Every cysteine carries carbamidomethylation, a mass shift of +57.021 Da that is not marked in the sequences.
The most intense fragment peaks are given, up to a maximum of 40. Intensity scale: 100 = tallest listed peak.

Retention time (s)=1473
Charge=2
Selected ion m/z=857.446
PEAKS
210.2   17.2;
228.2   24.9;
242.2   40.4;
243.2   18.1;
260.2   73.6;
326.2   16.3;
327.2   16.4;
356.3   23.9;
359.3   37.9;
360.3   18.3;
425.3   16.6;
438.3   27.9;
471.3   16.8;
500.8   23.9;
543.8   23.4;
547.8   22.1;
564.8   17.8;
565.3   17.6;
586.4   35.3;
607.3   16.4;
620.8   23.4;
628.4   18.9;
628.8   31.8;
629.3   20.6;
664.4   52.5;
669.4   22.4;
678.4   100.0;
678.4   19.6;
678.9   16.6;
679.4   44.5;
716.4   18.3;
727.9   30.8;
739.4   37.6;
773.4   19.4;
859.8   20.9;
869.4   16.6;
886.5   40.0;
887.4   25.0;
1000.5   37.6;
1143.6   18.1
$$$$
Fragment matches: y2-H2O at 242.2 | y2 at 260.2 | b3 at 356.3 | y3 at 359.3 | b4-H2O at 425.3 | y5 at 586.4 | b6 at 628.4 | b7-H2O at 739.4 | b8-NH3 at 869.4 | b8 at 886.5 | b8 iso1 at 887.4
Interpretation: EILSNAEELEQVVQL 99%
PTMs: none; Calculated monoisotopic mass: 1712.8832 Da; Intensity explained: 33%; Cleavages seen: 6 of 14; Termini: one end was not made by the enzyme

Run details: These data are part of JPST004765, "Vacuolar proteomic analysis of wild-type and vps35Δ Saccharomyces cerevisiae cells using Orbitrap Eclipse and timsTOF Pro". The analysed material came from Saccharomyces cerevisiae. Sample details: strain: BY4741; material: isolated vacuoles; genotype: vps35 deletion; time: stationary phase. Cleaved with trypsin. Fragment m/z values are accurate only to about 0.5.